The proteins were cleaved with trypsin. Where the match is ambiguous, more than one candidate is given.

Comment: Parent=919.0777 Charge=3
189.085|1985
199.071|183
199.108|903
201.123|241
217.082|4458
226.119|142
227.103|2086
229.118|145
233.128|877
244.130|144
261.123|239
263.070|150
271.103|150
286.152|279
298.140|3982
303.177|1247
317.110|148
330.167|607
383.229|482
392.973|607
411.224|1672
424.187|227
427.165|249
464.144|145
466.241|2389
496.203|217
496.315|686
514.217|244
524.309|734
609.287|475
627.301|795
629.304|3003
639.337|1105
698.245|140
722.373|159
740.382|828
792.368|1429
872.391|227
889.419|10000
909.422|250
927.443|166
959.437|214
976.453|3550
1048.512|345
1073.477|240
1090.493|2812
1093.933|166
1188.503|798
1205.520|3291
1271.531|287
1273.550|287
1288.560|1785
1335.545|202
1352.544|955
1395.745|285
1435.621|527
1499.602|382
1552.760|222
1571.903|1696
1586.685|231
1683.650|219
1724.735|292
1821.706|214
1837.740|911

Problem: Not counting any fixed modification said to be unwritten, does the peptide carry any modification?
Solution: Yes, the peptide is modified: oxidation on M14.

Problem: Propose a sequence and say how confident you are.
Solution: SEIPEALLDSNSFM[+15.9949]DNSPYYYQR (confidence 0.99)

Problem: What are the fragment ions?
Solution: a2 at 189.085, b2-18 at 199.071, int. PE-28 at 199.108, int. LD-28 at 201.123, b2 at 217.082, int. PE at 227.103, int. LD at 229.118, int. PY-28 at 233.128, int. PY at 261.123, int. M[+15.9949]D at 263.070, y2-17 at 286.152, int. PEA at 298.140, y2 at 303.177, int. DSN at 317.110, b3 at 330.167, int. IPEA at 411.224, int. PYY at 424.187, int. M[+15.9949]DNS at 464.144, y3 at 466.241, int. PEALL at 524.309, b6-18 at 609.287, b6 at 627.301, y4 at 629.304, int. PEALLD at 639.337, b7-18 at 722.373, b7 at 740.382, y5 at 792.368, y6-17 at 872.391, y6 at 889.419, y7 at 976.453, y8-17 at 1073.477, y8 at 1090.493, y9-17 at 1188.503, y9 at 1205.520, y10-64 at 1288.560, y11-64 at 1435.621

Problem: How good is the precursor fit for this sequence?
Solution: The error is -0.2 ppm, given a calculated m/z of 919.0779.

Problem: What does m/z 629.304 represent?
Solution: m/z 629.304, ion y4, the last 4 residues (YYQR), charge 1+.

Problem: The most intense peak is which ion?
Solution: That's y6 at m/z 889.419, in other words the last 6 residues (PYYYQR), charge 1+.

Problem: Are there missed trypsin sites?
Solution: No, none.